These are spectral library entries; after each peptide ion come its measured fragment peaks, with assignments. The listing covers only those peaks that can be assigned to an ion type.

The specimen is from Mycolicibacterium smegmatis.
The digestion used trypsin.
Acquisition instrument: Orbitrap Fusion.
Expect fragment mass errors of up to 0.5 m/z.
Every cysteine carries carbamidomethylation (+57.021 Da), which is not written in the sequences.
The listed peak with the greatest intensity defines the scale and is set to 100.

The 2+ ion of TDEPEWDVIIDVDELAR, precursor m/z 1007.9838
<peaks>
159.11  31 = imm. W,
175.13  30 = y1,
199.10  26 = b2-H2O,
217.12  42 = b2,
328.17  12 = b3-H2O,
341.19  12 = y3-H2O,
342.23  17 = y3-NH3,
346.11  23 = b3,
359.11  23 = y3,
425.29  11 = b4-H2O,
443.05  11 = b4,
488.30  51 = y4,
572.28  20 = b5,
603.30  15 = y5,
702.44  46 = y6,
740.34  22 = b6-H2O,
758.40  11 = b6,
817.34  56 = y7,
818.26  11 = y7 iso1,
930.49  82 = y8,
931.39  21 = y8 iso1,
1043.57  100 = y9,
1044.59  34 = y9 iso1,
1142.64  52 = y10,
1143.70  14 = y10 iso1,
1257.66  66 = y11,
1258.64  35 = y11 iso1
</peaks>
Conf.: firm, 99%